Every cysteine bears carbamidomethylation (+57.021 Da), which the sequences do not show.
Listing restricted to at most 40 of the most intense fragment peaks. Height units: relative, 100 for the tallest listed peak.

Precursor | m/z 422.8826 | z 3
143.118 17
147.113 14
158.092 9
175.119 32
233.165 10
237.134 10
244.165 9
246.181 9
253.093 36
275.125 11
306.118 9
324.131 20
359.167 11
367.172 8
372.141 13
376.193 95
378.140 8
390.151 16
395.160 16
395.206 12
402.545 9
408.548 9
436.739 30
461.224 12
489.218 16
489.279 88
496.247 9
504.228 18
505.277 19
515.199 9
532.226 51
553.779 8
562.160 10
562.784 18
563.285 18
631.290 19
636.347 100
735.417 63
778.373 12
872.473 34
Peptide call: [+43.0058]-VDHHVFISNR, 0.99
PTMs: carbamylation on the N-terminus | Elemental formula: C55H83N19O16 | Monoisotopic mass: 1265.6265 Da | Bond coverage: 8 of 9 | Protein match: Zinc finger protein 638 (ZNF638, Q14966) | Precursor neutral mass: 1265.626 Da | Stretches of unproven order: S8-N9
Fragment ions:
158.092: y1-NH3
175.119: y1
237.134: int. HV
253.093: int. DH
275.125: int. HH
359.167: y3-NH3
367.172: a3
376.193: y3
390.151: int. DHH
395.160: b3
436.739: y7^2+
489.218: int. DHHV
489.279: y4
504.228: a4
505.277: y8^2+
532.226: b4
553.779: y9-H2O^2+
562.784: y9^2+
563.285: y9^2+ M+1
631.290: b5
636.347: y5
735.417: y6
778.373: b6
872.473: y7

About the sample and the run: The sample was taken from Homo sapiens. Sample details: strain: NB4; material: cells; medium: RPMI-1640; method: label-free nanoLC-MS/MS, Q Exactive, Top10 HCD. Digestion: trypsin. The fragments were produced by HCD.